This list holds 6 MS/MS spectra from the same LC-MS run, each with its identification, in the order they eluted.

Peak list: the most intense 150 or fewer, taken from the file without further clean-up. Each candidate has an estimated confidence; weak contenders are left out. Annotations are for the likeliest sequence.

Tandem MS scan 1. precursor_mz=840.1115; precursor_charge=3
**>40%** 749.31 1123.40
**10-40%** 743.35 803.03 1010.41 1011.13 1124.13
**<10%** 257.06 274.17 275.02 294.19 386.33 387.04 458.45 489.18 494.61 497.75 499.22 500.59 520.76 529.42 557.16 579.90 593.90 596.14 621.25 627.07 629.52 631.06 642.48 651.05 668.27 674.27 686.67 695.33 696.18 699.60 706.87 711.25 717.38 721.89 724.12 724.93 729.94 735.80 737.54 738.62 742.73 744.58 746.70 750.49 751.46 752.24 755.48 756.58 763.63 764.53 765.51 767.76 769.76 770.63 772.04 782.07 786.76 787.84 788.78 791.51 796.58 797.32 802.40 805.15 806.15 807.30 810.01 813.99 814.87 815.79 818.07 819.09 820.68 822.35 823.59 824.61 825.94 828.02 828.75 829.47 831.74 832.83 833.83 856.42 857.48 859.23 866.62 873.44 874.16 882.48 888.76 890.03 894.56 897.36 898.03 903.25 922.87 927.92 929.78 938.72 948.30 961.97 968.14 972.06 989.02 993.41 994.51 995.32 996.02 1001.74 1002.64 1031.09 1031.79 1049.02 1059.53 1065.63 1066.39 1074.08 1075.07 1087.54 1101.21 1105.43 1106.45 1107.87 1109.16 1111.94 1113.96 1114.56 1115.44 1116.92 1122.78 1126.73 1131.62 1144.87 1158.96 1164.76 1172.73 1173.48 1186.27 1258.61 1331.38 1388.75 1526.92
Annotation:
* 1123.40 = y19²⁺ or b19²⁺
* 749.31 = y19³⁺ or b19³⁺
* 1010.41 = y17²⁺
* 802.40 = y20³⁺
* 674.27 = y17³⁺
* 796.58 = y20-H2O³⁺
* 737.54 = y7-H2O
* 1172.73 = b20²⁺
* 832.83 = y14²⁺
* 1031.09 = b17²⁺
* 763.63 = b12²⁺
* 738.62 = y7-H2O+i
Interpretation: IC(+57.02)PQPEEHRIQHHTLLASPVR (99%)
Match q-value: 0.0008; Source protein: Alpha-2-macroglobulin (A2M, Q7SIH1); Measured neutral mass: 2517.313 Da

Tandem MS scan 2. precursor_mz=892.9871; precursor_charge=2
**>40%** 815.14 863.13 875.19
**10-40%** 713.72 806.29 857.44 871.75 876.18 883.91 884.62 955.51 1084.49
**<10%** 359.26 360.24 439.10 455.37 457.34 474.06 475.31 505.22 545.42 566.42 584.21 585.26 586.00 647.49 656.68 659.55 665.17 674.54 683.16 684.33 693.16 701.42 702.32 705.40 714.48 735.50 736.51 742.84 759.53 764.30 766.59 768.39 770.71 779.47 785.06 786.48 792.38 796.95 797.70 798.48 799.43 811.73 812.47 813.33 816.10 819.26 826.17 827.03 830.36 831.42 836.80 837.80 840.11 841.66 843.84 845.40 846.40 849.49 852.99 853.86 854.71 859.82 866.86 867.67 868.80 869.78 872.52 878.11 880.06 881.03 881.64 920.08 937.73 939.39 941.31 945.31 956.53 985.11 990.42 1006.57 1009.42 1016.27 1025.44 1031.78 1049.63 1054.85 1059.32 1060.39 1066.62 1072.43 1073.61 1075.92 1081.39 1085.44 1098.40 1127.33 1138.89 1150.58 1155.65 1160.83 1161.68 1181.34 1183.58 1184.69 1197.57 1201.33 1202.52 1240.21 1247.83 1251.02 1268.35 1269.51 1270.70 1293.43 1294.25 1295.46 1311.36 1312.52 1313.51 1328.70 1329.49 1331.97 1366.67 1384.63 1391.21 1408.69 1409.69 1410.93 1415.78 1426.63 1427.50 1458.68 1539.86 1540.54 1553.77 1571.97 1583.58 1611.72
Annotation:
* 883.91 = p-H2O²⁺
* 806.29 = b14²⁺
* 713.72 = b12²⁺
* 1084.49 = b9
* 955.51 = b8
* 359.26 = y3
* 584.21 = b5
* 1426.63 = b12
* 455.37 = b4
* 701.42 = y6
* 1183.58 = y10-H2O
* 1072.43 = y9
* 830.36 = y7
* 1409.69 = b12-NH3
* 1085.44 = b9+i
* 474.06 = y4
* 566.42 = b5-H2O
* 831.42 = y7+i
* 786.48 = y13²⁺
* 360.24 = y3+i
* 1408.69 = b12-H2O
* 1427.50 = b12+i
* 702.32 = y6+i
* 585.26 = b5+i
* 956.53 = b8+i
* 1184.69 = y10-H2O+i
* 1073.61 = y9+i
Interpretation: GRLKEELEEARDIAR (99%)
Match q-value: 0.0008; Source protein: Eukaryotic translation initiation factor 4 gamma 1 (EIF4G1, Q04637); Measured neutral mass: 1783.960 Da

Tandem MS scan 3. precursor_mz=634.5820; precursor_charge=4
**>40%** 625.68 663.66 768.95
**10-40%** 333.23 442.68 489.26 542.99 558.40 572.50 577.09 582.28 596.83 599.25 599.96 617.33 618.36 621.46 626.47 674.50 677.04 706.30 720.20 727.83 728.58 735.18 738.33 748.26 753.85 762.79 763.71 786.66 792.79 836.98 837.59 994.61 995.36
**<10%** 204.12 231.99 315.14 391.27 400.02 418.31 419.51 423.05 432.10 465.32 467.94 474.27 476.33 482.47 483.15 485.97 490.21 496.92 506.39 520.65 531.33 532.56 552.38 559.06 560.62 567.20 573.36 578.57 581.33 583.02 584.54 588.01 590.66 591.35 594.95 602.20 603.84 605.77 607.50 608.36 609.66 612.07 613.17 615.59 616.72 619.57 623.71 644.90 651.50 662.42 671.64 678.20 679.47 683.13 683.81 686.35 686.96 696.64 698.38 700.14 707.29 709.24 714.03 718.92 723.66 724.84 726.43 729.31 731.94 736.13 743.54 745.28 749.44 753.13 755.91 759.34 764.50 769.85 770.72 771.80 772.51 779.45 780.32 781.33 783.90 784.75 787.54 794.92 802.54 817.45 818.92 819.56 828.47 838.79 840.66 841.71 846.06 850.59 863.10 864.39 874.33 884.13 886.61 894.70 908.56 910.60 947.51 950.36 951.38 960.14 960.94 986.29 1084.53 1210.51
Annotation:
* 768.95 = y21³⁺
* 663.66 = y12²⁺ or y18³⁺
* 599.25 = y11²⁺
* 489.26 = y5
* 763.71 = y14²⁺
* 994.61 = y18²⁺
* 542.99 = y10²⁺
* 558.40 = y15³⁺
* 735.18 = b20³⁺ or y20³⁺
* 727.83 = y13²⁺
* 748.26 = y7
* 617.33 = y6
* 836.98 = y15²⁺
* 596.83 = b11-H2O²⁺ or b16³⁺
* 706.30 = y19³⁺
* 333.23 = y3 or b3
* 442.68 = y12³⁺
* 792.79 = y22³⁺
* 794.92 = b14²⁺
* 749.44 = y7+i
* 607.50 = y16³⁺
* 490.21 = y5+i
* 1210.51 = b11
* 231.99 = b2
* 1084.53 = y10
* 947.51 = y9
Interpretation: C(+57.02)ATSKPAFFAEKLHQAMKGVGTR (99%)
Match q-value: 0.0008; Source protein: Annexin A1 (ANXA1, P04083); Measured neutral mass: 2534.299 Da

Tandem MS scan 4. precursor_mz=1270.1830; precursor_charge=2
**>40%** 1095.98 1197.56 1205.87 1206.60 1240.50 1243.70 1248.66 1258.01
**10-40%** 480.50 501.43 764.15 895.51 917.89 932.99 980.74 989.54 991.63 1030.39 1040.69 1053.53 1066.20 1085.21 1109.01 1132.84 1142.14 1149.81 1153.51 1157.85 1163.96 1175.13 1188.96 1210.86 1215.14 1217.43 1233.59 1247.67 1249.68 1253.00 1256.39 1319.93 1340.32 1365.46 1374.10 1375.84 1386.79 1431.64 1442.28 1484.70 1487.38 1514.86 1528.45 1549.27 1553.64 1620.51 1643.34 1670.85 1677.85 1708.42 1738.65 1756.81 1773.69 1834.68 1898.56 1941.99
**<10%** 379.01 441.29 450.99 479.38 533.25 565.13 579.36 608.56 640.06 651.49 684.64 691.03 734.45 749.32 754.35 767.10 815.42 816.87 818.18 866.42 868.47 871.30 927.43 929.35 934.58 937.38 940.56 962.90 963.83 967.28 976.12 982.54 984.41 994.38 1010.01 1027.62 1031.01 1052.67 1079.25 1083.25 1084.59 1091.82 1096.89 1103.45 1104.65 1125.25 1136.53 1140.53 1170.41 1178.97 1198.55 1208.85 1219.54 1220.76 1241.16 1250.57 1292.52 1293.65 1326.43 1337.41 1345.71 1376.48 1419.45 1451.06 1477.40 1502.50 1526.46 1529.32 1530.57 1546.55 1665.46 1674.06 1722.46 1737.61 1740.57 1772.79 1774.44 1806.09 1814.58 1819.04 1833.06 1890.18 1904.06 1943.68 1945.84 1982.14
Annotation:
* 1197.56 = b20²⁺ or y20-H2O²⁺
* 1206.60 = y20²⁺
* 1431.64 = b12
* 480.50 = y3
* 991.63 = b9
* 1157.85 = y19²⁺
* 1674.06 = b14
* 866.42 = y7
* 579.36 = y4
* 994.38 = y8
* 749.32 = y6-H2O
Interpretation: KPPKPQLMANYYNKVSTVFWK (90%)
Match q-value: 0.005; Source protein: Eukaryotic translation initiation factor 3 subunit A (EIF3A, Q14152); Measured neutral mass: 2538.351 Da

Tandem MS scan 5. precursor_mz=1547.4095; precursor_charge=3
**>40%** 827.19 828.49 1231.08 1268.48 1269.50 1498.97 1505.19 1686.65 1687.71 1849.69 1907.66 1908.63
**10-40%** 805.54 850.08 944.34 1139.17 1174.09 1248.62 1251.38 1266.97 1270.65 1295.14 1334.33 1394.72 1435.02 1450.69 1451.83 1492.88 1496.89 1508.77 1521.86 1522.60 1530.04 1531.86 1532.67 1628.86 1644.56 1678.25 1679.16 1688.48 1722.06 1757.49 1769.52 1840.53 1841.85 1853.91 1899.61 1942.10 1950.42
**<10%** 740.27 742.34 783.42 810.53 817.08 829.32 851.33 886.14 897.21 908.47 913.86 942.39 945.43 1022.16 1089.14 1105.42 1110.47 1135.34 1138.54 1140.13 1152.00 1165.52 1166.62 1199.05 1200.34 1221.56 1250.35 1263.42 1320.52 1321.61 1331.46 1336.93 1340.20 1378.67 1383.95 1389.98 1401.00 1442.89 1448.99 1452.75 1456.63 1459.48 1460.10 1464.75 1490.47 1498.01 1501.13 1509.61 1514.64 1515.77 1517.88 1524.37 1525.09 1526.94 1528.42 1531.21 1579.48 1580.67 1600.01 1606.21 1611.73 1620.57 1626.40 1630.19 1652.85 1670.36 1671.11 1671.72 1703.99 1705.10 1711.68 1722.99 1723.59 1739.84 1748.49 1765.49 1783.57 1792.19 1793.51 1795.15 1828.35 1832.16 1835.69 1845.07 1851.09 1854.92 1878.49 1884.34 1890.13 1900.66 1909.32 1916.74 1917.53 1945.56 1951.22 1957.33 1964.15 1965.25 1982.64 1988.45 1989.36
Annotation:
* 1686.65 = b30²⁺
* 1849.69 = b32²⁺
* 827.19 = y7
* 1231.08 = b22²⁺
* 1907.66 = b33²⁺
* 1505.19 = y39³⁺
* 1268.48 = y10
* 944.34 = b8
* 1394.72 = b25²⁺ or y24-H2O²⁺
* 1174.09 = b21²⁺ or y20-H2O²⁺
* 1251.38 = y10-NH3
* 740.27 = y6
* 945.43 = b8+i
* 942.39 = y8
* 1652.85 = y28²⁺
* 1110.47 = b10-H2O
* 742.34 = b6
* 1105.42 = y9
* 1464.75 = b13
* 1739.84 = y14
Interpretation: KHEAFESDLAAHQDRVEQIAAIAQELNELDYYDSHNVNTR (90%)
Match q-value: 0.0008; Source protein: Alpha-actinin-4 (ACTN4, O43707); Measured neutral mass: 4639.207 Da

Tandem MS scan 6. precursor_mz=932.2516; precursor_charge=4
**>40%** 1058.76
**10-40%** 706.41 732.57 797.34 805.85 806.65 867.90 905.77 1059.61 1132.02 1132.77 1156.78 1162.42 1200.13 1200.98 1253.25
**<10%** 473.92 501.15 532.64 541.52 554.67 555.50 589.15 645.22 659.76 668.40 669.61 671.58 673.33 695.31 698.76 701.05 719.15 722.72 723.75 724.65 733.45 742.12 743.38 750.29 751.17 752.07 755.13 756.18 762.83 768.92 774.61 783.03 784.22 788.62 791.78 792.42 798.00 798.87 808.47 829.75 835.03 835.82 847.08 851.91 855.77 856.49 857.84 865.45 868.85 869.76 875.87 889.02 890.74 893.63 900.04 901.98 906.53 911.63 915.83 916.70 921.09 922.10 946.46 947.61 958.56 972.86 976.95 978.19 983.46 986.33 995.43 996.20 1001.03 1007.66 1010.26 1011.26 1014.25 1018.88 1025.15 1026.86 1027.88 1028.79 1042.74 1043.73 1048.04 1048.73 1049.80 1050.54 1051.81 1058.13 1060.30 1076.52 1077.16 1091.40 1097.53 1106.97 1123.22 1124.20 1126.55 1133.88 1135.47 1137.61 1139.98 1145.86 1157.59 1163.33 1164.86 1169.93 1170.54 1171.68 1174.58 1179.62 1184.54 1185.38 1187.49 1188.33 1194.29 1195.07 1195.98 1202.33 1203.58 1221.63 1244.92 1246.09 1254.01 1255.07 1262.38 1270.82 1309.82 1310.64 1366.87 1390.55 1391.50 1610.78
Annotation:
* 1058.76 = y18²⁺
* 1162.42 = y30³⁺
* 1200.13 = y31³⁺
* 706.41 = y18³⁺
* 805.85 = b14²⁺
* 867.90 = y22-H2O³⁺ or y22-NH3³⁺
* 732.57 = b13²⁺
* 1132.02 = y19²⁺
* 1253.25 = y21²⁺
* 1010.26 = y17²⁺
* 995.43 = b9
* 946.46 = y8
* 1221.63 = b11
* 947.61 = y8+i
Interpretation: KLSQERPGVLLNQFPC(+57.02)ENLLTVKDC(+57.02)LASIARR (90%)
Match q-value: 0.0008; Source protein: Tubulin--tyrosine ligase-like protein 12 (TTLL12, Q14166); Measured neutral mass: 3724.977 Da

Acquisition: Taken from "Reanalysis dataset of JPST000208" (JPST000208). The sample was taken from Homo sapiens. The sample: material: cultured cells; health: colorectal cancer; mixed cell lines: SW480 (non-metastatic) and SW620 (metastatic). Proteins were digested with trypsin. The data come from LTQ Orbitrap Velos. Low-resolution MS/MS; allow 0.5 m/z on fragment masses.